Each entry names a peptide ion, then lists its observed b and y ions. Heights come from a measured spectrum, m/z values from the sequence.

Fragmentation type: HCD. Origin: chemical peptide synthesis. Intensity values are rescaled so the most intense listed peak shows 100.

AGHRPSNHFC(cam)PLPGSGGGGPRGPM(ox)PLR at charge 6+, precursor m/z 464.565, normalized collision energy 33
129.066[5] [b2]
175.119[31] [y1]
193.132[1] [y3^2]
266.125[3] [b3]
288.203[4] [y2]
303.659[4] [b6^2]
313.845[7] [y8^3]
332.852[3] [y9^3]
351.859[2] [y10^3]
370.866[2] [y11^3]
385.256[48] [y3]
388.842[43] [b10^3]
421.193[8] [b11^3]
421.737[3] [y7^2]
422.226[6] [b4]
429.210[34] [b8^2]
470.263[30] [y8^2]
498.774[15] [y9^2]
502.744[31] [b9^2]
510.246[3] [b14^3]
527.285[30] [y10^2]
532.291[5] [y4]
555.795[27] [y11^2]
582.759[100] [b10^2]
584.306[26] [y12^2]
606.311[2] [b6]
627.822[6] [y13^2]
629.344[3] [y5]
631.286[12] [b11^2]
656.333[11] [y14^2]
686.365[3] [y6]
687.828[35] [b12^2]
688.340[23] [y20^3]
720.354[8] [b7]
857.413[5] [b8]
1004.481[4] [b9]

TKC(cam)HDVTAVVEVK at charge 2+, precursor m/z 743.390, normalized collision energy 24
147.113[19] [y1]
230.150[21] [b2]
246.181[43] [y2]
375.224[13] [y3]
390.181[20] [b3]
474.292[15] [y4]
506.748[11] [b9^2]
527.240[12] [b4]
556.282[16] [b10^2]
573.361[7] [y5]
620.803[55] [b11^2]
628.819[100] [y11^2]
642.266[17] [b5]
644.398[6] [y6]
670.337[36] [b12^2]
692.866[7] [y12^2]
741.335[15] [b6]
745.445[12] [y7]
844.514[14] [y8]
913.420[9] [b8]
959.541[26] [y9]
1012.488[15] [b9]
1096.600[40] [y10]
1111.556[19] [b10]
1240.599[36] [b11]
1256.630[26] [y11]
1339.667[19] [b12]

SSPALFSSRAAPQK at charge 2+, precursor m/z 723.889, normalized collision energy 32
147.113[9] [y1]
175.071[4] [b2]
272.124[6] [b3]
275.171[2] [y2]
343.161[22] [b4]
372.224[46] [y3]
443.261[4] [y4]
456.245[8] [b5]
496.270[4] [y9^2]
514.298[1] [y5]
552.812[11] [y10^2]
588.330[4] [y11^2]
603.314[2] [b6]
636.857[100] [y12^2]
670.399[2] [y6]
680.373[7] [y13^2]
757.432[9] [y7]
844.464[36] [y8]
933.479[3] [b9]
991.532[67] [y9]
1004.516[4] [b10]
1075.553[36] [b11]
1104.616[25] [y10]
1175.653[14] [y11]
1272.706[11] [y12]
1300.664[7] [b13]

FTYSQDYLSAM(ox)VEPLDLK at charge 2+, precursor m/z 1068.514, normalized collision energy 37
147.113[14] [y1]
249.123[14] [b2]
260.197[25] [y2]
375.224[21] [y3]
412.187[2] [b3]
488.308[3] [y4]
585.361[100] [y5]
714.403[11] [y6]
742.304[3] [b6]
813.472[9] [y7]
1118.576[8] [y10]
1231.660[3] [y11]

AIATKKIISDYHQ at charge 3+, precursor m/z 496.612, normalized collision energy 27
147.076[4] [y1]
185.128[29] [b2]
256.166[4] [b3]
284.135[5] [y2]
325.132[1] [y5^2]
357.213[1] [b4]
363.747[2] [b7^2]
381.674[2] [y6^2]
420.289[2] [b8^2]
438.217[1] [y7^2]
447.199[12] [y3]
502.264[3] [y8^2]
521.319[3] [b10^2]
562.226[4] [y4]
566.311[7] [y9^2]
602.850[1] [b11^2]
613.403[2] [b6]
616.835[13] [y10^2]
649.258[20] [y5]
652.354[100] [y11^2]
671.380[9] [b12^2]
708.896[4] [y12^2]
726.487[3] [b7]
762.342[9] [y6]
875.426[5] [y7]
1003.521[4] [y8]
1131.616[1] [y9]
1204.694[1] [b11]

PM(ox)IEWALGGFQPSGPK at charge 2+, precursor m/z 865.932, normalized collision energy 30
147.113[3] [y1]
244.166[10] [y2]
245.095[100] [b2]
301.187[13] [y3]
358.180[42] [b3]
388.219[4] [y4]
485.272[81] [y5]
487.222[55] [b4]
613.330[10] [y6]
673.301[14] [b5]
744.339[18] [b6]
760.399[9] [y7]
817.406[18] [y15^2]
817.420[18] [y8]
857.423[16] [b7]
874.442[82] [y9]
914.444[2] [b8]
971.466[2] [b9]
987.526[45] [y10]
1058.563[46] [y11]
1118.534[3] [b10]
1244.642[34] [y12]
1373.685[19] [y13]
1486.769[19] [y14]

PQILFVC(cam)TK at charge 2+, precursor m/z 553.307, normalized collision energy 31
147.113[5] [y1]
226.119[100] [b2]
248.160[9] [y2]
339.203[33] [b3]
384.210[1] [y6^2]
408.191[32] [y3]
452.287[7] [b4]
504.781[1] [y8^2]
507.260[24] [y4]
599.355[5] [b5]
654.328[39] [y5]
698.424[3] [b6]
767.412[64] [y6]
858.454[1] [b7]
880.496[83] [y7]
1008.555[18] [y8]

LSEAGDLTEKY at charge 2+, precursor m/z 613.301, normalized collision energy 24
182.081[27] [y1]
201.123[83] [b2]
310.176[29] [y2]
330.166[28] [b3]
401.203[40] [b4]
413.203[2] [y7^2]
439.219[15] [y3]
448.722[2] [y8^2]
458.225[5] [b5]
513.243[26] [y9^2]
522.764[13] [b10^2]
540.266[33] [y4]
556.759[20] [y10^2]
573.251[13] [b6]
653.350[17] [y5]
686.336[10] [b7]
768.377[16] [y6]
787.383[6] [b8]
825.399[99] [y7]
896.436[87] [y8]
916.426[16] [b9]
1025.479[100] [y9]
1044.521[13] [b10]
1112.511[72] [y10]

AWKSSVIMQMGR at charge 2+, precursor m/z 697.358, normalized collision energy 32
175.119[11] [y1]
232.140[3] [y2]
258.124[17] [b2]
363.181[5] [y3]
386.219[2] [b3]
473.251[8] [b4]
491.239[7] [y4]
560.283[7] [b5]
568.799[34] [y10^2]
622.280[19] [y5]
659.351[3] [b6]
661.839[5] [y11^2]
735.364[28] [y6]
772.435[2] [b7]
834.432[16] [y7]
903.476[4] [b8]
921.464[32] [y8]
1008.497[100] [y9]
1136.591[30] [y10]
1219.596[2] [b11]

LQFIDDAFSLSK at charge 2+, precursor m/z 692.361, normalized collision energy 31
147.113[6] [y1]
234.145[13] [y2]
242.150[99] [b2]
347.229[7] [y3]
389.218[26] [b3]
434.261[23] [y4]
498.256[1] [y9^2]
502.302[1] [b4]
571.790[1] [y10^2]
581.329[12] [y5]
617.329[1] [b5]
635.819[1] [y11^2]
652.366[17] [y6]
767.393[17] [y7]
803.393[1] [b7]
882.420[51] [y8]
995.504[38] [y9]
1142.573[100] [y10]
1270.631[2] [y11]

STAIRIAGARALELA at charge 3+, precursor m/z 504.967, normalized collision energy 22
189.087[9] [b2]
203.139[9] [y2]
260.124[1] [b3]
265.158[1] [b5^2]
321.700[1] [b6^2]
332.182[1] [y3]
357.219[1] [b7^2]
499.299[17] [b10^2]
529.309[1] [b5]
534.817[1] [b11^2]
570.846[2] [y11^2]
591.359[7] [b12^2]
627.388[7] [y12^2]
642.393[1] [b6]
655.881[100] [b13^2]
662.907[47] [y13^2]
712.423[82] [b14^2]
713.430[14] [b7]
800.462[3] [y8]
871.500[1] [y9]

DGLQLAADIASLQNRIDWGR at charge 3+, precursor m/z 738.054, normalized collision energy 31
173.056[3] [b2]
175.119[4] [y1]
232.140[1] [y2]
286.140[11] [b3]
414.198[16] [b4]
418.220[30] [y3]
527.282[7] [b5]
579.312[3] [y9^2]
598.320[4] [b6]
622.828[5] [y10^2]
658.347[11] [y11^2]
669.357[1] [b7]
714.889[24] [y12^2]
772.402[23] [y13^2]
807.921[53] [y14^2]
843.440[100] [y15^2]
899.982[71] [y16^2]
964.011[20] [y17^2]